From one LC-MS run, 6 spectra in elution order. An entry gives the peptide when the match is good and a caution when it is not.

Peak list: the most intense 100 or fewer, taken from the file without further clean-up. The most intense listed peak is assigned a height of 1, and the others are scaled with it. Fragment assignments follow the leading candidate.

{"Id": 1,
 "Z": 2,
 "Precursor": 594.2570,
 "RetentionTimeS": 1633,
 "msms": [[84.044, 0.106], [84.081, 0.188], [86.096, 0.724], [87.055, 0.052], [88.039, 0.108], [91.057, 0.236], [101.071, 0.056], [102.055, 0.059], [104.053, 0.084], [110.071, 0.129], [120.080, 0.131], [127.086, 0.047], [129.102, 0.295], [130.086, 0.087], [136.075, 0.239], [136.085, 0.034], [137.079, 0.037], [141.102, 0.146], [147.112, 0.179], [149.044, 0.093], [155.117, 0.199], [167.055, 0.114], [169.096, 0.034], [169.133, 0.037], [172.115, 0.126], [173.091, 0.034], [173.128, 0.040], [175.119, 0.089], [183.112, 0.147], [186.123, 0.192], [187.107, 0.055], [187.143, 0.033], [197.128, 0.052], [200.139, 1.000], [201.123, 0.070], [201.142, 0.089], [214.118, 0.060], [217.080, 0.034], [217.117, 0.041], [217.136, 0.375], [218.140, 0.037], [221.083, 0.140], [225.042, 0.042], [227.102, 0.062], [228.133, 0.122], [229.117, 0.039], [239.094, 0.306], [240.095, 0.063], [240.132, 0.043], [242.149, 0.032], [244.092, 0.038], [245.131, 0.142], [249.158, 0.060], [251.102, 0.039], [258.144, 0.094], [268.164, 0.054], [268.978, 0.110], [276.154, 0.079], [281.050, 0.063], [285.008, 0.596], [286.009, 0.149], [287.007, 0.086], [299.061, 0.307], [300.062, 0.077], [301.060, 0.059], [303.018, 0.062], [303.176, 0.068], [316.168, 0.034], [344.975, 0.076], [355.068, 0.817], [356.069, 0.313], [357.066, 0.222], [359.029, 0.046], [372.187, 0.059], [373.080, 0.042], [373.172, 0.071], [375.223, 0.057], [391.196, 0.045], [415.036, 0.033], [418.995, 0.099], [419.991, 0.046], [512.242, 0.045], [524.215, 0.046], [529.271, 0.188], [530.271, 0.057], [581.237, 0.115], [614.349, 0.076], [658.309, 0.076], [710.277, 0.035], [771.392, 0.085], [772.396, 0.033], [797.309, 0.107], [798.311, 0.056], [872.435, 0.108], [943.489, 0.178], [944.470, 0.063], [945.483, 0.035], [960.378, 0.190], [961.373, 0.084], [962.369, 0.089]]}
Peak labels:
y1 +K	147.112
y2 +E	276.154
y3 +V	375.223
y4 +C[+45.9877]	524.215
y5 +G	581.237
y6 +E	710.277
y7 +S	797.309
y8 +Y	960.378
b2 +NI	228.133
b3 +Y	391.196
y1-H2O	129.102
y1-NH3	130.086
y2-H2O	258.144
a1	87.055
a2	200.139
imm. E-H2O	84.044
imm. K-NH3	84.081
imm. L/I	86.096
imm. E	102.055
imm. Y	136.075
imm. Y isotope	137.079
a2 isotope	201.142
y7 isotope	798.311
y8 isotope	961.373
y8 2nd isotope	962.369
Sequences that fit:
1) NIYSEGC[+45.9877]VEK (probable)

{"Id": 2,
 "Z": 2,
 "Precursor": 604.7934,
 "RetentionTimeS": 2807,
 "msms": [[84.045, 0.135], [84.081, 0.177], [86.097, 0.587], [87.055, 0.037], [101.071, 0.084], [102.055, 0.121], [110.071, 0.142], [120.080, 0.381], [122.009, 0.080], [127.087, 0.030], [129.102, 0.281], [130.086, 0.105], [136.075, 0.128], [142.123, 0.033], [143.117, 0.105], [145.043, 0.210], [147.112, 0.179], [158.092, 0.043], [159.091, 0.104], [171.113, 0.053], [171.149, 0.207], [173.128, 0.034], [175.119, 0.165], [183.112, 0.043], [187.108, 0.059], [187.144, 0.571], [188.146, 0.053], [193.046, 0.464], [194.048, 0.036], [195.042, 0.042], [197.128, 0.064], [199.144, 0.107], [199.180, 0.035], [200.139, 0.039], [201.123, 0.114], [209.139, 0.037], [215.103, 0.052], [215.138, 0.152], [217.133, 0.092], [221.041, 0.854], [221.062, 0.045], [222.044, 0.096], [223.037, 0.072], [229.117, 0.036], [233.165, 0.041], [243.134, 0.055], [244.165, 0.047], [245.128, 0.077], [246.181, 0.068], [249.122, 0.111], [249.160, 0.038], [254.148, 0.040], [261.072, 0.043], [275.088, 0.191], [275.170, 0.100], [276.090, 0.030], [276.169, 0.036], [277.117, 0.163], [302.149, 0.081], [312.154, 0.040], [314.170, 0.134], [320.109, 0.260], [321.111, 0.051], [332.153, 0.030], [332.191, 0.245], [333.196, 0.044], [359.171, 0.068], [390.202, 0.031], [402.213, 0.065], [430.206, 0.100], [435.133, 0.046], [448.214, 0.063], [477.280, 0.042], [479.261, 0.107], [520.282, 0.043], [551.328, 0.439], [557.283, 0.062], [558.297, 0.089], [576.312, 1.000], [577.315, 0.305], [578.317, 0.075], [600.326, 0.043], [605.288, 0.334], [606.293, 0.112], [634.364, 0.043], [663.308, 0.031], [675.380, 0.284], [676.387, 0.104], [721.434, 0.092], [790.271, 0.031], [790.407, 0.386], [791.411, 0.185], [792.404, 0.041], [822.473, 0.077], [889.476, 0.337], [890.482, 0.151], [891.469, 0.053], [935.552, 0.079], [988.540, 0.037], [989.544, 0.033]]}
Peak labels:
y1 +K	147.112
y3 +GA	275.170
y4 +G	332.191
y5 +F	479.261
y6 +P	576.312
y7 +V	675.380
y8 +D	790.407
y9 +V	889.476
y10 +V	988.540
b2 +C[+45.9877]A	221.041
b3 +V	320.109
y1-H2O	129.102
y1-NH3	130.086
y2-H2O	200.139
y2-NH3	201.123
a1	122.009
a2	193.046
internal-AV-CO	143.117
internal-AV	171.113
internal-VV-CO	171.149
internal-VD-CO	187.108
internal-VP	197.128
internal-VV	199.144
internal-VD	215.103
internal-PF-CO	217.133
internal-PF	245.128
internal-PFG	302.149
internal-DVP	312.154
internal-VVD	314.170
internal-PFGG	359.171
internal-PFGGA	430.206
imm. K-NH3	84.081
imm. F	120.080
a2 isotope	194.048
b2 isotope	222.044
b3 isotope	321.111
y4 isotope	333.196
y6 isotope	577.315
y6 2nd isotope	578.317
y7 isotope	676.387
y8 isotope	791.411
y9 isotope	890.482
y10 isotope	989.544
Sequences that fit:
1) C[+45.9877]AVVDVPFGGAK (probable)

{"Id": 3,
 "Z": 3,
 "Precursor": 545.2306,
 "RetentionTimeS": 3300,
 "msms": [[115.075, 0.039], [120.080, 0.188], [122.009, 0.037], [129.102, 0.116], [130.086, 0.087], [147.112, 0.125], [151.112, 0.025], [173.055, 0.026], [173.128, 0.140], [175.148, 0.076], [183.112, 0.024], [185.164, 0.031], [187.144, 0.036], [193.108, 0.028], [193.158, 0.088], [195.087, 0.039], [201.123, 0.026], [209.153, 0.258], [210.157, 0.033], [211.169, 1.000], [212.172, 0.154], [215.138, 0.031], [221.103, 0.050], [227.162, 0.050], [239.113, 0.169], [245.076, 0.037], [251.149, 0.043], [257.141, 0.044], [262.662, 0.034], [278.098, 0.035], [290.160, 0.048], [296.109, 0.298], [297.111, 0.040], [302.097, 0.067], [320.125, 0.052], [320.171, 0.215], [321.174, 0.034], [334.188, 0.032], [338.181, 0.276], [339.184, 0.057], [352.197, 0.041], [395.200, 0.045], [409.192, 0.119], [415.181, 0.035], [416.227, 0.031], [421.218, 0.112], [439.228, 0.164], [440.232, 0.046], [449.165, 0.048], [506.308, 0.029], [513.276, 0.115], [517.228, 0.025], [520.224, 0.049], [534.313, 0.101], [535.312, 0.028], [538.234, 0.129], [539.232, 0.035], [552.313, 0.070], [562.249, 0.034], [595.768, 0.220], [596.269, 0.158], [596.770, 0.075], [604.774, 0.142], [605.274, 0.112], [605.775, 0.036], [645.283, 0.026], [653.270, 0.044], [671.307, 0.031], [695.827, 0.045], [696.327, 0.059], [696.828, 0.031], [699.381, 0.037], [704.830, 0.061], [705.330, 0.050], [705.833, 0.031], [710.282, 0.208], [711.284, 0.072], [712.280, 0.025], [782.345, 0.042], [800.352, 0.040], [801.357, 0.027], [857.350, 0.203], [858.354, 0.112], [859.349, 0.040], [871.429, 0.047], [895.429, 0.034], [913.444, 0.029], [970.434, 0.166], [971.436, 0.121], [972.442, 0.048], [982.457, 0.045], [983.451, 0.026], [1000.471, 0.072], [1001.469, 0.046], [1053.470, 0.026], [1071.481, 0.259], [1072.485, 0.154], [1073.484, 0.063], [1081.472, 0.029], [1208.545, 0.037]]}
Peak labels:
y4	416.227
y5 +P	513.276
y5++	257.141
imm. F	120.080
Sequences that fit:
1) FDEFFSAGC[+45.9877]APGSPR (uncertain)

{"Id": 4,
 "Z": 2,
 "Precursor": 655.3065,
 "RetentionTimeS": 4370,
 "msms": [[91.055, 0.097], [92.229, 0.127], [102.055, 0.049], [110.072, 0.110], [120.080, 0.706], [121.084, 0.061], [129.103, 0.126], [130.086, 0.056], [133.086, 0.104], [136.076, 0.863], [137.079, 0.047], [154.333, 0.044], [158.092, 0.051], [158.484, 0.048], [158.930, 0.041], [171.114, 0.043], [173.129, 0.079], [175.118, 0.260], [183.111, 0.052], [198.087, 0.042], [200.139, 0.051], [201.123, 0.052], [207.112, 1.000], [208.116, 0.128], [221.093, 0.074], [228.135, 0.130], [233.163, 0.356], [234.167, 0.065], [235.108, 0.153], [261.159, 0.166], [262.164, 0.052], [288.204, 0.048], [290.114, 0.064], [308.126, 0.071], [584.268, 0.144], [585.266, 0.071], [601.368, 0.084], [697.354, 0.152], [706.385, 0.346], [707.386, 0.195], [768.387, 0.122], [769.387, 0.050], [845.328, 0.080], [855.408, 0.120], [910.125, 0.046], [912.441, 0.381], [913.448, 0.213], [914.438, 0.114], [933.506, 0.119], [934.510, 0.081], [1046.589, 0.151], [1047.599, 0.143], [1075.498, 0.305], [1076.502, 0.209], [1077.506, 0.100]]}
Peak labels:
y1 +R	175.118
y4 +FLC[+45.9877]	584.268
y5 +L	697.354
y6 +A	768.387
y7 +S	855.408
y8 +G	912.441
y9 +Y	1075.498
b2 +SF	235.108
y1-NH3	158.092
a2	207.112
internal-YG	221.093
internal-LF-CO	233.163
internal-LF	261.159
internal-YGS-H2O	290.114
internal-YGS	308.126
imm. F	120.080
imm. Y	136.076
imm. F isotope	121.084
imm. Y isotope	137.079
a2 isotope	208.116
internal-LF-CO isotope	234.167
internal-LF isotope	262.164
y6 isotope	769.387
y8 isotope	913.448
y9 isotope	1076.502
y9 2nd isotope	1077.506
Sequences that fit:
1) SFYGSALFLC[+45.9877]R (probable)

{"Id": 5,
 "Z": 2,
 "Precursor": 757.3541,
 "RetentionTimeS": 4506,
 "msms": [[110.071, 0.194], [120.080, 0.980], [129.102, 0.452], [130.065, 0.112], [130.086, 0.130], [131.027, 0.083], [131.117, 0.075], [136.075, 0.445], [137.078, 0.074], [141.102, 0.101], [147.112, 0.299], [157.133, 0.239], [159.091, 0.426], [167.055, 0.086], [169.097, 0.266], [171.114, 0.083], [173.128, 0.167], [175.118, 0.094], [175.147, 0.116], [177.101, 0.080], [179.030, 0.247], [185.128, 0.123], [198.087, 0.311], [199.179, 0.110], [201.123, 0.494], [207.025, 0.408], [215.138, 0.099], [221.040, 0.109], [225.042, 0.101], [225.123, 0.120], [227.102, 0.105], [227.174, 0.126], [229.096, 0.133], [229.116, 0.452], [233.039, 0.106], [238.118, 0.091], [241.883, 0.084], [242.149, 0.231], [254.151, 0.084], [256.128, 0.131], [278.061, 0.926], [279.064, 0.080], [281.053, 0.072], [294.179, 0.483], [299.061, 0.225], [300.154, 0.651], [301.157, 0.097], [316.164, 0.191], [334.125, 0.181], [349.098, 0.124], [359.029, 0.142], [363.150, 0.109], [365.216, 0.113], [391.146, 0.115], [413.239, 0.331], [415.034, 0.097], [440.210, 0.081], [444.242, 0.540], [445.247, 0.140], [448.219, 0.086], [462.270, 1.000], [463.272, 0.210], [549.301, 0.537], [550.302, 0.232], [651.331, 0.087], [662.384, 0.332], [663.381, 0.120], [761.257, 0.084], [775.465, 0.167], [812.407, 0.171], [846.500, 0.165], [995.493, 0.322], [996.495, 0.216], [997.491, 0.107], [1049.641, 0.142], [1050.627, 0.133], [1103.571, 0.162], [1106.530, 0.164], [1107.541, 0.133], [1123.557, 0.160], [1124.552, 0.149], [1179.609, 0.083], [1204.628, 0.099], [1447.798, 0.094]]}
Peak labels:
y1 +K	147.112
y2 +F	294.179
y3 +A	365.216
y4 +P	462.270
y5 +S	549.301
y6 +L	662.384
y7 +I	775.465
y8 +A	846.500
y9 +C[+45.9877]	995.493
y10 +Q	1123.557
b2 +GC[+45.9877]	207.025
b3 +A	278.061
b4 +L	391.146
y1-H2O	129.102
y1-NH3	130.086
y10-NH3	1106.530
a2	179.030
a4	363.150
internal-SPA-H2O	238.118
internal-SPA	256.128
internal-PAF	316.164
internal-C[+45.9877]AL	334.125
internal-QC[+45.9877]A	349.098
imm. F	120.080
b3 isotope	279.064
y4 isotope	463.272
y5 isotope	550.302
y6 isotope	663.381
y9 isotope	996.495
y9 2nd isotope	997.491
y10-NH3 isotope	1107.541
y10 isotope	1124.552
Sequences that fit:
1) GC[+45.9877]ALQC[+45.9877]AILSPAFK (probable)

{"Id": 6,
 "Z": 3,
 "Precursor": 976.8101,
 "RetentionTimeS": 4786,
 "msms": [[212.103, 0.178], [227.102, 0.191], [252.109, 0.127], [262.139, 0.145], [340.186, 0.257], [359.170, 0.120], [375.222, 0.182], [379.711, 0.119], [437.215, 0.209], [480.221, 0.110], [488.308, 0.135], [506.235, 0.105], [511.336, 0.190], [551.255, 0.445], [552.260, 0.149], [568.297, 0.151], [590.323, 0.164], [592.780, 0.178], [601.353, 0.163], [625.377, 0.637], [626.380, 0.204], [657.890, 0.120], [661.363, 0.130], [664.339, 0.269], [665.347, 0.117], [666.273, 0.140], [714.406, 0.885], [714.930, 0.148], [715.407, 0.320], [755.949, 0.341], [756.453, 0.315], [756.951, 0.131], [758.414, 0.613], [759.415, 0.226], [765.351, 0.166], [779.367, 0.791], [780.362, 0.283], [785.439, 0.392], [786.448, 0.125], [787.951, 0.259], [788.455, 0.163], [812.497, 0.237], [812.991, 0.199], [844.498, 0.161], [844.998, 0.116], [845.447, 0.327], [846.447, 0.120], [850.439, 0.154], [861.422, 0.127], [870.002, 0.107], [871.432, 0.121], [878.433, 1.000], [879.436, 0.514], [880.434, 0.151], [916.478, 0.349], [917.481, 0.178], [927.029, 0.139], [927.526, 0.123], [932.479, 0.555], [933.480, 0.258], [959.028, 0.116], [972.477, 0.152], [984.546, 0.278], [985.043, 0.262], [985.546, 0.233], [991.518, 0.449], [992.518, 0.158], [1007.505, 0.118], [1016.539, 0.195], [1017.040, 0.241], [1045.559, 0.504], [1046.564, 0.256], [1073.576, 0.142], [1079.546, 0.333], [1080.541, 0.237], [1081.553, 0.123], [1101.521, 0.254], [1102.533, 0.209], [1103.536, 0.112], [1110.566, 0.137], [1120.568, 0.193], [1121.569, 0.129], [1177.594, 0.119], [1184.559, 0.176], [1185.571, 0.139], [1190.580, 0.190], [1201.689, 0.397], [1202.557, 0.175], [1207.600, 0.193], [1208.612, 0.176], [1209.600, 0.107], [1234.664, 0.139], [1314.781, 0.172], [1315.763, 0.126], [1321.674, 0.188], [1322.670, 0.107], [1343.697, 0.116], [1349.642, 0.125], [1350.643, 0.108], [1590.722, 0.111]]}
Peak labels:
y2 +DK	262.139
y3 +I	375.222
y4 +I	488.308
y6 +PE	714.406
y7 +A	785.439
y8 +M	916.478
y9 +Y	1079.546
y10 +Q	1207.600
b5	511.336
b6 +N	625.377
b8 +PC[+45.9877]	871.432
b9 +T	972.477
b10 +E	1101.521
b10++	551.255
b11 +T	1202.557
b12 +F	1349.642
b16++	861.422
y10-NH3	1190.580
b11-H2O	1184.559
b11-H2O++	592.780
b15-H2O	1590.722
internal-PEI	340.186
internal-PEIID	568.297
b6 isotope	626.380
y6 isotope	715.407
y7 isotope	786.448
y8 isotope	917.481
y9 isotope	1080.541
y9 2nd isotope	1081.553
b10 isotope	1102.533
b10 2nd isotope	1103.536
b11-H2O isotope	1185.571
y10 isotope	1208.612
b12 isotope	1350.643
Sequences that fit:
1) RLAGINPC[+45.9877]TETFTGTLQYMAPEIIDK (probable)

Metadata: The sample under study is from Canis lupus familiaris. MDCK cells with Tet-induced Scrib shRNA, biotin-switch assay, S-nitrosylated cysteines labelled with iodoTMT, anti-FLAG immunoprecipitation of ASK1, tryptic digestion, LC-MS/MS on Q Exactive. Experimental condition: strain: MDCK; material: cells; genotype: FLAG-tagged ASK1 stable expression with tetracycline-inducible Scrib shRNA; extract: biotin switch, anti-FLAG immunoprecipitation of ASK1, trypsin digest. The proteins had been digested by trypsin. The mass spectrometer was Q Exactive.